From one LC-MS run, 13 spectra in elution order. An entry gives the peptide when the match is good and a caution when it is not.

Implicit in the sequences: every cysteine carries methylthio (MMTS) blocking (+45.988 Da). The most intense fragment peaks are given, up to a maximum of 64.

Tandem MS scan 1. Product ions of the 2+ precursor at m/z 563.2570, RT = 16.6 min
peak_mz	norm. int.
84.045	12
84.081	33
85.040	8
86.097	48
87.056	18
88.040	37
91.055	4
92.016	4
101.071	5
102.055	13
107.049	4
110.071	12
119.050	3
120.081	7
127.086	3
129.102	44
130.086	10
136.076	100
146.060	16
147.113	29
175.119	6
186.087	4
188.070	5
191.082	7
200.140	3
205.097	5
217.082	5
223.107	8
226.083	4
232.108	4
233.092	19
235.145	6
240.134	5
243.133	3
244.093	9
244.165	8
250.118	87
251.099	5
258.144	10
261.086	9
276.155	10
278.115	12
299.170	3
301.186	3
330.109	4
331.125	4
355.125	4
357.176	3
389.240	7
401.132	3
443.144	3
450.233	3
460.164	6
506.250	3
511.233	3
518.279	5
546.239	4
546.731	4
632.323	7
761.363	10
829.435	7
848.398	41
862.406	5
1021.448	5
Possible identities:
* NYSENELEK (very strong)
Chemical formula: C47H72N12O20
Calculated mass: 1124.4986 Da
Share of listed intensity explained: 69%
Backbone bonds with an ion: 7 of 8
Peak assignments: 84.045 Imm-E-H2O, 84.081 Imm-K-NH3, 86.097 Imm-L/I, 87.056 a(1), 102.055 Imm-E, 129.102 y(1)-H2O, 130.086 y(1)-NH3, 136.076 Imm-Y, 147.113 y(1), 217.082 int(SE), 226.083 int(EN-H2O), 243.133 int(EL), 244.093 int(EN), 250.118 a(2), 258.144 y(2)-H2O, 261.086 b(2)-NH3, 276.155 y(2), 278.115 b(2), 331.125 int(SEN), 357.176 int(NEL), 389.240 y(3), 460.164 int(SENE), 518.279 y(4), 632.323 y(5), 761.363 y(6), 848.398 y(7)

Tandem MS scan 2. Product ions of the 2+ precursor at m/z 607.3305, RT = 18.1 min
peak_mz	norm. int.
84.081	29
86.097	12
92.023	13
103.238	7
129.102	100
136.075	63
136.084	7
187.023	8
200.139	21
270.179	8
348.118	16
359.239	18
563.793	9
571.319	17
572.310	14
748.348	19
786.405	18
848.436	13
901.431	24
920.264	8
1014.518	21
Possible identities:
* AKLDNTPDLAR (very strong)
Chemical formula: C51H88N16O18
Calculated mass: 1212.6463 Da
Share of listed intensity explained: 36%
Backbone bonds with an ion: 5 of 10
Peak assignments: 84.081 Imm-K-NH3, 86.097 Imm-L/I, 200.139 b(2), 359.239 y(3), 571.319 y(5), 786.405 y(7), 901.431 y(8), 1014.518 y(9)

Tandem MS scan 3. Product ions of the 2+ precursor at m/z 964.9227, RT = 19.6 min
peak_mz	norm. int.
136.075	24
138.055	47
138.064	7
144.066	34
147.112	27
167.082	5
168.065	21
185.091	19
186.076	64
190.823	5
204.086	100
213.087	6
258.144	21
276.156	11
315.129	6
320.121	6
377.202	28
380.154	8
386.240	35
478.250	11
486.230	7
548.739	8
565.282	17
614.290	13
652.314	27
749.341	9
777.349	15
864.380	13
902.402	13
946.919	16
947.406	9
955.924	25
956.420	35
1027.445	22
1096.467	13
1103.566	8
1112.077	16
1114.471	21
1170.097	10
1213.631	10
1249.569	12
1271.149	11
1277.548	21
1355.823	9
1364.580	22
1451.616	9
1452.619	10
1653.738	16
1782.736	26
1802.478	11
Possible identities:
* RAEEQYSYSYSSTTEK (strong)
Chemical formula: C82H121N21O33
Calculated mass: 1927.8436 Da
Share of listed intensity explained: 47%
Backbone bonds with an ion: 12 of 15
Peak assignments: 136.075 Imm-Y, 147.112 y(1), 258.144 y(2)-H2O, 276.156 y(2), 377.202 y(3), 478.250 y(4), 486.230 b(4), 548.739 b(9)-H2O^2, 565.282 y(5), 614.290 b(5), 652.314 y(6), 777.349 b(6), 864.380 b(7), 902.402 y(8), 955.924 precursor-H2O^2, 956.420 precursor-NH3^2, 1027.445 b(8), 1096.467 b(9)-H2O, 1114.471 b(9), 1277.548 b(10), 1364.580 b(11), 1451.616 b(12), 1452.619 b(12) M+1, 1782.736 b(15)

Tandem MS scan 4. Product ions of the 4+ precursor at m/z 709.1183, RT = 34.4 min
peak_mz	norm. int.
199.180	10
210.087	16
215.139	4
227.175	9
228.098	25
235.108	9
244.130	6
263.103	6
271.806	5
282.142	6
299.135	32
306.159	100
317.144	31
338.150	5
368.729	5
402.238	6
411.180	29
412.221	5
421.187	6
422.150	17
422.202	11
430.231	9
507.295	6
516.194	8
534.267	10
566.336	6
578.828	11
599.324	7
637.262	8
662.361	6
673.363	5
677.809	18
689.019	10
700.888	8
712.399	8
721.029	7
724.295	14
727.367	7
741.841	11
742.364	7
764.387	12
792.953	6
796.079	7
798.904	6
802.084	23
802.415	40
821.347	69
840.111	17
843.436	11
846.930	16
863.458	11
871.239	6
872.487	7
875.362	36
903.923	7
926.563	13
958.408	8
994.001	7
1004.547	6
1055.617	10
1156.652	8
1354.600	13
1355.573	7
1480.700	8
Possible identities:
* GSTAILLDKNQPIKPVAEHPSTDDMR (very strong)
Chemical formula: C121H201N35O41S
Calculated mass: 2832.4440 Da
Share of listed intensity explained: 61%
Backbone bonds with an ion: 12 of 25
Peak assignments: 199.180 int(IL-CO), 227.175 int(IL), 228.098 b(3)-H2O, 244.130 int(DK), 299.135 b(4)-H2O, 306.159 y(2), 317.144 b(4), 402.238 a(5), 411.180 y(7)^2, 412.221 b(5)-H2O, 421.187 y(3), 430.231 b(5), 516.194 int(PSTDD), 534.267 int(PVAEH), 637.262 y(5), 677.809 y(12)^2, 724.295 y(6), 764.387 y(20)^3, 802.084 y(21)^3, 802.415 y(21)^3 M+1, 821.347 y(7), 843.436 b(24)^3, 846.930 y(15)^2, 863.458 y(23)^3, 958.408 y(8), 1354.600 y(12)

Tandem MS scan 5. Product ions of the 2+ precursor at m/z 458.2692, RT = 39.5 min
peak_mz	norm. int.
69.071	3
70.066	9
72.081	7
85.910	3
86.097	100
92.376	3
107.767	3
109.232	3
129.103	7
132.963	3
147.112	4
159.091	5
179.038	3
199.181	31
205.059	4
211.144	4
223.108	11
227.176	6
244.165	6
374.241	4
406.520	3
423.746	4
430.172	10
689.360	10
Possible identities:
* IIWENIK (weak)
Peak assignments: 86.097 Imm-L/I, 129.103 y(1)-H2O, 147.112 y(1), 159.091 Imm-W, 199.181 a(2), 227.176 b(2), 374.241 y(3), 430.172 int(WEN), 689.360 y(5)

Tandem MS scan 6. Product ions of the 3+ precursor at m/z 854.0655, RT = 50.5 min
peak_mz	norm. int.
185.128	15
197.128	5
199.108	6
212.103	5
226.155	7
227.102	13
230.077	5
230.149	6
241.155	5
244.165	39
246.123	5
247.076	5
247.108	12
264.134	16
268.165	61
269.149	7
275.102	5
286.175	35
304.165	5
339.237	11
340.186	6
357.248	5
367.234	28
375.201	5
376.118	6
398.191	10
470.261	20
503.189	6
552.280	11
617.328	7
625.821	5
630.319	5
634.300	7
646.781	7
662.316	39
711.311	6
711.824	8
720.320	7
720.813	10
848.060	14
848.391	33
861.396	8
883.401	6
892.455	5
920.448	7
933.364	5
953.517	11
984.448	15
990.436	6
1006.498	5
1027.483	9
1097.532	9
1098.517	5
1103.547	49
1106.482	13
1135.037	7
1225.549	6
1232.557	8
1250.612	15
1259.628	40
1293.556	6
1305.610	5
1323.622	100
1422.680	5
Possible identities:
* QYGGDGKEDMTKFPNFQFPEPK (strong)
Chemical formula: C116H166N28O36S
Calculated mass: 2559.1740 Da
Share of listed intensity explained: 34%
Backbone bonds with an ion: 8 of 21
Peak assignments: 226.155 y(2)-H2O, 230.077 int(GGD), 244.165 y(2), 264.134 a(2), 275.102 b(2)-NH3, 376.118 int(EDM), 470.261 y(4), 503.189 b(5)-H2O, 552.280 y(9)^2, 617.328 y(5), 625.821 y(10)^2, 634.300 int(PNFQF), 646.781 b(12)-H2O^2, 720.320 b(13)-H2O^2, 720.813 b(13)-NH3^2, 848.060 precursor-H2O^3, 848.391 precursor-NH3^3, 892.455 y(7), 933.364 b(9)-NH3, 1006.498 y(8), 1103.547 y(9), 1135.037 y(20)^2, 1250.612 y(10)
Likely also present: ALTVPELTQQM[Oxidation]FDAK (2+), giving 185.128 b(2), 286.175 b(3), 883.401 y(7), 984.448 y(8), 1097.532 y(9), 1323.622 y(11)

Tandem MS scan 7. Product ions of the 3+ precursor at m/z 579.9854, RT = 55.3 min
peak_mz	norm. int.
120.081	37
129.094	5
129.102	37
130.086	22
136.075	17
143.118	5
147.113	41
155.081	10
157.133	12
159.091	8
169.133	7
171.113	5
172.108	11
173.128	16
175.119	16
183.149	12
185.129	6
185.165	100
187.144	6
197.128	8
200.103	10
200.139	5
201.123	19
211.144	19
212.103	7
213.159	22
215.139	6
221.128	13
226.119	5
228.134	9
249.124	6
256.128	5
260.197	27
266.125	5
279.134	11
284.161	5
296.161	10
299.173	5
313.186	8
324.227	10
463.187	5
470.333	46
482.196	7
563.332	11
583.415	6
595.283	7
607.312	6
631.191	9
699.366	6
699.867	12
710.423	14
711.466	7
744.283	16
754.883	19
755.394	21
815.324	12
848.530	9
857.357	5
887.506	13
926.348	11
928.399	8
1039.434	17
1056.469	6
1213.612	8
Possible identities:
* LVQALCSEHQIPLIK (very strong)
Chemical formula: C77H132N20O21S2
Calculated mass: 1736.9317 Da
Share of listed intensity explained: 45%
Backbone bonds with an ion: 10 of 14
Peak assignments: 129.102 y(1)-H2O, 130.086 y(1)-NH3, 147.113 y(1), 185.165 a(2), 187.144 y(3)^2, 213.159 b(2), 260.197 y(2), 299.173 int(VQA), 313.186 int(QAL), 324.227 int(IPL), 470.333 y(4), 482.196 int(SEHQ), 583.415 y(5), 607.312 y(10)^2, 699.366 y(12)^2, 711.466 y(6), 754.883 y(13)-NH3^2, 848.530 y(7), 1213.612 y(10)

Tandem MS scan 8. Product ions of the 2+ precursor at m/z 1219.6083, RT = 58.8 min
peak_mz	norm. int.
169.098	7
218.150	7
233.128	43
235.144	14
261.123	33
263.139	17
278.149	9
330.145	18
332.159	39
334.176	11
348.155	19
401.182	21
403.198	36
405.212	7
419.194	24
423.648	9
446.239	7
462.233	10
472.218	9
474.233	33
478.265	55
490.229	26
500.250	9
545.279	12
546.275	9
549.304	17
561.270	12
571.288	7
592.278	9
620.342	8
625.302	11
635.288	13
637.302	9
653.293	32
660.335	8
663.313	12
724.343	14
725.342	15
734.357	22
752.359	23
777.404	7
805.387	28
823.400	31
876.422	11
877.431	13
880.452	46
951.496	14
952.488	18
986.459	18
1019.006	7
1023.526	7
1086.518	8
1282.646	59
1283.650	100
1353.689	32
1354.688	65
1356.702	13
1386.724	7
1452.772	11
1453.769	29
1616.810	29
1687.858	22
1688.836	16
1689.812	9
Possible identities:
* YVAPYSAAYVAPYAAPYAAPYAK (very strong)
Chemical formula: C120H164N24O31
Calculated mass: 2437.1994 Da
Share of listed intensity explained: 49%
Backbone bonds with an ion: 13 of 22
Peak assignments: 218.150 y(2), 235.144 a(2), 263.139 b(2), 330.145 int(PYS-H2O), 332.159 int(APY), 334.176 b(3), 348.155 int(PYS), 403.198 int(APYA), 405.212 int(AAYV), 419.194 int(APYS), 478.265 y(4), 490.229 int(PYSAA), 500.250 int(PYAAP), 549.304 y(5), 620.342 y(6), 653.293 int(PYSAAY), 663.313 b(6)-H2O, 734.357 b(7)-H2O, 752.359 b(7), 805.387 b(8)-H2O, 823.400 b(8), 880.452 y(8), 951.496 y(9), 986.459 b(9), 1282.646 y(12), 1353.689 y(13), 1452.772 y(14)

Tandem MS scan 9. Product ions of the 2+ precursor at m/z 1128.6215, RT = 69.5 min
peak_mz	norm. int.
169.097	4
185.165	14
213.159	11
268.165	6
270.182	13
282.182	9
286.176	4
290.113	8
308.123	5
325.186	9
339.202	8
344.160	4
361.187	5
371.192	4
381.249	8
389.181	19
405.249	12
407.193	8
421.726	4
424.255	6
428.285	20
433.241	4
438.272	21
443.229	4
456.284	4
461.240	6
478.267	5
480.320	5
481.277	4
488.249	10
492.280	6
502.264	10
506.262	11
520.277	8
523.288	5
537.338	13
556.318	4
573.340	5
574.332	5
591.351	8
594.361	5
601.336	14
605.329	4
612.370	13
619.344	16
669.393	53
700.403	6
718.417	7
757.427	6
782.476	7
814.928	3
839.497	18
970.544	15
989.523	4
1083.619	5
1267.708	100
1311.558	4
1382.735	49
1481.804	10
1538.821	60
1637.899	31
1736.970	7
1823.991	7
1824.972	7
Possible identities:
* LVGYSVVGVDPSIMGIGPSPAIK (very strong)
Chemical formula: C103H170N24O30S
Calculated mass: 2255.2235 Da
Share of listed intensity explained: 78%
Backbone bonds with an ion: 16 of 22
Peak assignments: 169.097 int(PA), 185.165 a(2), 213.159 b(2), 268.165 int(IGP), 270.182 b(3), 282.182 int(PAI), 286.176 int(SVV), 290.113 int(GYS-H2O), 308.123 int(GYS), 325.186 int(GIGP), 371.192 int(VGVD), 405.249 a(4), 407.193 int(VGYS), 428.285 y(4), 433.241 b(4), 492.280 a(5), 502.264 b(5)-H2O, 520.277 b(5), 591.351 a(6), 594.361 y(6)-H2O, 601.336 b(6)-H2O, 612.370 y(6), 619.344 b(6), 669.393 y(7), 700.403 b(7)-H2O, 718.417 b(7), 757.427 b(8)-H2O, 782.476 y(8), 839.497 y(9), 970.544 y(10), 989.523 b(10), 1083.619 y(11), 1267.708 y(13), 1382.735 y(14), 1481.804 y(15), 1538.821 y(16), 1637.899 y(17), 1736.970 y(18), 1823.991 y(19)

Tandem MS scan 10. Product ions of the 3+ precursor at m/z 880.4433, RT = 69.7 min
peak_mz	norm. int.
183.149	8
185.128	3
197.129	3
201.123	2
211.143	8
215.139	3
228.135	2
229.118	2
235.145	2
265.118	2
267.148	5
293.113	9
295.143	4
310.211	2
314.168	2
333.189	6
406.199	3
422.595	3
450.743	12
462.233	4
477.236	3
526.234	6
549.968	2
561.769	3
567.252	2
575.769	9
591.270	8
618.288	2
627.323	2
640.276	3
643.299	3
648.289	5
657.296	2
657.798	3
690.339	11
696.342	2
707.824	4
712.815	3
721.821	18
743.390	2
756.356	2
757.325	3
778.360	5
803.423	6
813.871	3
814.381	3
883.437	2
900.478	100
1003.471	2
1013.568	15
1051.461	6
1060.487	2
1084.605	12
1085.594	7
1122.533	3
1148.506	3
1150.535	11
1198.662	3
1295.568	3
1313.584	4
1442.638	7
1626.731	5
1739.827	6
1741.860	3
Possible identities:
* FFNDNREQVYELALPIVEETGR (very strong)
Chemical formula: C118H179N31O38
Calculated mass: 2638.3027 Da
Share of listed intensity explained: 84%
Backbone bonds with an ion: 13 of 21
Peak assignments: 183.149 int(LP-CO), 185.128 int(LA), 201.123 int(VE-CO), 211.143 int(LP), 228.135 int(QV), 229.118 int(VE), 265.118 int(YE-CO), 267.148 a(2), 293.113 int(YE), 295.143 b(2), 310.211 int(PIV), 333.189 y(3), 406.199 int(YEL), 450.743 y(8)^2, 462.233 y(4), 477.236 int(YELA), 526.234 b(8)^2, 567.252 b(9)-NH3^2, 575.769 b(9)^2, 591.270 y(5), 648.289 b(10)-H2O^2, 657.296 b(10)^2, 657.798 b(10)^2 M+1, 690.339 y(6), 712.815 b(11)-H2O^2, 721.821 b(11)^2, 778.360 b(12)^2, 803.423 y(7), 813.871 b(13)^2, 883.437 y(8)-NH3, 900.478 y(8), 1013.568 y(9), 1051.461 b(8), 1084.605 y(10), 1122.533 a(9), 1150.535 b(9), 1295.568 b(10)-H2O, 1313.584 b(10), 1442.638 b(11), 1626.731 b(13), 1739.827 b(14)

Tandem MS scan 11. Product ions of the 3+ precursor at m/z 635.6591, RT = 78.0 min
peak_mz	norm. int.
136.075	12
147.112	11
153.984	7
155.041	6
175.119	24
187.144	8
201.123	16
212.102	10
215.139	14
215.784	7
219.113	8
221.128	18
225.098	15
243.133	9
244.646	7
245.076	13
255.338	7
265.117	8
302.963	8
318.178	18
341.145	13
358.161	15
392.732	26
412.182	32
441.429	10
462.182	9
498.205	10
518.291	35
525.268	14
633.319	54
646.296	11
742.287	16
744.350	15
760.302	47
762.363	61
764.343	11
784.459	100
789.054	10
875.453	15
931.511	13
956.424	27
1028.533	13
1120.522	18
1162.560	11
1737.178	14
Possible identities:
* HSWSFDLTFPNEAILK (strong)
Chemical formula: C90H129N21O25
Calculated mass: 1903.9468 Da
Share of listed intensity explained: 42%
Backbone bonds with an ion: 7 of 15
Peak assignments: 147.112 y(1), 187.144 y(3)^2, 225.098 b(2), 341.145 int(PNE), 392.732 y(7)^2, 412.182 int(PNEA), 498.205 b(4), 525.268 int(PNEAI), 742.287 b(6)-H2O, 760.302 b(6), 784.459 y(7), 875.453 y(15)-H2O^2, 931.511 y(8), 956.424 b(8)-H2O

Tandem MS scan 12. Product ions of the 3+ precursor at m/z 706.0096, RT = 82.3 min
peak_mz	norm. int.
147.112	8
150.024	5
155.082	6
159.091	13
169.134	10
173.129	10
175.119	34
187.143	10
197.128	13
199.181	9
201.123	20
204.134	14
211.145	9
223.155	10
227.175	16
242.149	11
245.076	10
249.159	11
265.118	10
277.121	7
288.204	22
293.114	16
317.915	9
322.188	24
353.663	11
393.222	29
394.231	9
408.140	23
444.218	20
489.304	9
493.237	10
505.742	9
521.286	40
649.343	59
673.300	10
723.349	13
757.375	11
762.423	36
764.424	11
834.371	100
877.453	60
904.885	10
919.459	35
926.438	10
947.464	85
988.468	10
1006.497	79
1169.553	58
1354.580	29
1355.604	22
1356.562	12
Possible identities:
* TRADFDQLYEDIQQAFR (very strong)
Chemical formula: C93H138N26O31
Calculated mass: 2115.0021 Da
Share of listed intensity explained: 70%
Backbone bonds with an ion: 12 of 16
Peak assignments: 175.119 y(1), 242.149 int(QL), 245.076 int(ED), 265.118 int(YE-CO), 293.114 int(YE), 322.188 y(2), 353.663 b(6)^2, 393.222 y(3), 408.140 int(YED), 444.218 b(4), 521.286 y(4), 649.343 y(5), 762.423 y(6), 834.371 b(7), 877.453 y(7), 919.459 a(8), 947.464 b(8), 988.468 y(8)-H2O, 1006.497 y(8), 1169.553 y(9), 1354.580 b(11)

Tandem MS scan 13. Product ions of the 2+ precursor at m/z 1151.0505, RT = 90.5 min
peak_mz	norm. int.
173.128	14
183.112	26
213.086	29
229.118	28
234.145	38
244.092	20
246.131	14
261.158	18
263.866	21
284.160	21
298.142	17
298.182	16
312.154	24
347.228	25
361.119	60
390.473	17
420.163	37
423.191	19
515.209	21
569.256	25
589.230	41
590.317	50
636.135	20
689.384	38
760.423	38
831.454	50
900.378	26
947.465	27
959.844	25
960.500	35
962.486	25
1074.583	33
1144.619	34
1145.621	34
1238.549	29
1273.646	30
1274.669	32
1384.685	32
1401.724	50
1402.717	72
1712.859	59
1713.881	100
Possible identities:
* LDMNDPDVQEAIEAAVNELSK (very strong)
Chemical formula: C96H157N25O38S
Calculated mass: 2300.0842 Da
Share of listed intensity explained: 63%
Backbone bonds with an ion: 12 of 20
Peak assignments: 213.086 int(DP), 229.118 b(2), 234.145 y(2), 244.092 int(NE), 312.154 int(PDV), 347.228 y(3), 361.119 int(DMN), 569.256 int(PDVQE), 589.230 b(5), 590.317 y(5), 689.384 y(6), 760.423 y(7), 831.454 y(8), 900.378 b(8), 960.500 y(9), 962.486 y(18)-H2O^2, 1144.619 y(11), 1145.621 y(11) M+1, 1273.646 y(12), 1384.685 y(13)-NH3, 1401.724 y(13), 1402.717 y(13) M+1, 1712.859 y(16)

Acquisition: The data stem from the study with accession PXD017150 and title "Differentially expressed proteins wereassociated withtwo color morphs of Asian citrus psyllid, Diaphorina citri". Sampled organism(s): Diaphorina citri. The enzyme used for digestion was trypsin. The instrument was Q Exactive.